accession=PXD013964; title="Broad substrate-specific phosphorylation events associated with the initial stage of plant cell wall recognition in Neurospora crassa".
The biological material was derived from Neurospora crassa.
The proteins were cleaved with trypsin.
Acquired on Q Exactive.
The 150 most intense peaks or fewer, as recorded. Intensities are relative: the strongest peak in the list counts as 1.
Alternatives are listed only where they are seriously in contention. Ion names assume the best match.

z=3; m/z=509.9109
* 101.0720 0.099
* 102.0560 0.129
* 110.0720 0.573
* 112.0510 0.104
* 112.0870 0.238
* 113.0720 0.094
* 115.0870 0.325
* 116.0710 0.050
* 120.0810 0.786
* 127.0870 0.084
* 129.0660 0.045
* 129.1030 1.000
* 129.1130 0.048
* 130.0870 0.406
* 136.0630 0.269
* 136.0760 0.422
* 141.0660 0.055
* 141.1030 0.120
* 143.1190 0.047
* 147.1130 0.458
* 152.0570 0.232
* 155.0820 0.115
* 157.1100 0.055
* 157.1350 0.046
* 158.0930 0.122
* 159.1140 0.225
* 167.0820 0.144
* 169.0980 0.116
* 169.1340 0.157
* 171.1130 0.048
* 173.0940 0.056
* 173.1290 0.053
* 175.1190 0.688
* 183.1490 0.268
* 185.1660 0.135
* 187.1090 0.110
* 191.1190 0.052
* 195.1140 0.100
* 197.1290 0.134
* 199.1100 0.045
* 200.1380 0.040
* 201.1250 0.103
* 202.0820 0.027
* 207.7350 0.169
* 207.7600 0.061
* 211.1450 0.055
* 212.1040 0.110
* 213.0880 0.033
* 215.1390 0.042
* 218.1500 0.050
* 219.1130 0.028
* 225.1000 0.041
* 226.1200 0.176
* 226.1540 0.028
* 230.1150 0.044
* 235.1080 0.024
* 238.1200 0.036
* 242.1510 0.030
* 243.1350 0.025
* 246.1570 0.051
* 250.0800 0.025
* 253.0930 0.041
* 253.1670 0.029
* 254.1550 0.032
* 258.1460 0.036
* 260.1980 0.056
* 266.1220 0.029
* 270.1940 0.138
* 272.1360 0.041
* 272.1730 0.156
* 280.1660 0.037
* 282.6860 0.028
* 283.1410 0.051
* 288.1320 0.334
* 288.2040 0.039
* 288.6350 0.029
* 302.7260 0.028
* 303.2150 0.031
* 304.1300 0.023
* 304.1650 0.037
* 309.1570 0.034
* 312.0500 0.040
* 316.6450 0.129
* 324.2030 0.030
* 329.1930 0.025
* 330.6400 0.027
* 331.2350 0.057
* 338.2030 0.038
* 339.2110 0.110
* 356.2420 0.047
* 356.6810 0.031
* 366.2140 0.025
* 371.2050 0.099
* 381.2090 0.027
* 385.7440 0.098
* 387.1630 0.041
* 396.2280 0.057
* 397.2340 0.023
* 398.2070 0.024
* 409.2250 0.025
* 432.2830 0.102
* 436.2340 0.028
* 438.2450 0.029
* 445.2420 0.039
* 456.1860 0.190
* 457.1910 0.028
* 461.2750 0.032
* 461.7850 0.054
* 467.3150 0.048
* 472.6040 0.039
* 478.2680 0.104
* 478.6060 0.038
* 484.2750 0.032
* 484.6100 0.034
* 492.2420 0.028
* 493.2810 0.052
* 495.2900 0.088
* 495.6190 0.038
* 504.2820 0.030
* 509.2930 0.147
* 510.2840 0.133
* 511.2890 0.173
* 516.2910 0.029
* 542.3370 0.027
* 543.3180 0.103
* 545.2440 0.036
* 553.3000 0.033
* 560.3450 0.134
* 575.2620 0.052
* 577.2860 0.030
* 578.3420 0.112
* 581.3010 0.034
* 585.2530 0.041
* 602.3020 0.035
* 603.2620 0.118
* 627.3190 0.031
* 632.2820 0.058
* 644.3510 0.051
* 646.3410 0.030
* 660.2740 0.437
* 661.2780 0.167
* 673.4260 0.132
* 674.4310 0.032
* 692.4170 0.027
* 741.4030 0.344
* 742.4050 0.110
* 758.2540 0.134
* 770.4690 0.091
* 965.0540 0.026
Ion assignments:
129.10  y1-H2O
120.08  immonium F
147.11  y1
660.27  b6-H3PO4
130.09  y1-NH3
112.09  immonium R-NH3
456.19  b4-H3PO4
511.29  internal PLQTA
661.28  b6-H3PO4 iso1
560.35  y5
758.25  b6
673.43  y6
543.32  y5-NH3
432.28  y4
101.07  immonium Q
385.74  y7^2+
331.24  y3
396.23  internal GPLQ
260.20  y2
129.11  immonium R
387.16  b3
272.14  b2
674.43  y6 iso1
457.19  b4-H3PO4 iso1
542.34  y5-H2O
330.64  b6-H3PO4^2+
397.23  internal GPLQ iso1
First choice: DRDS[+79.9663]FGPLQTALK
Match confidence: secure
Other candidates: nothing close
PTMs: phosphorylation on S4
Formula: C63H103N18O24P
Precursor error: -1.4 ppm
Share of listed intensity explained: 33%
Backbone bonds with an ion: 9 of 12
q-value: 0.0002
Species: Neurospora crassa
Residues the ladder does not order: D1-R2, S4-G6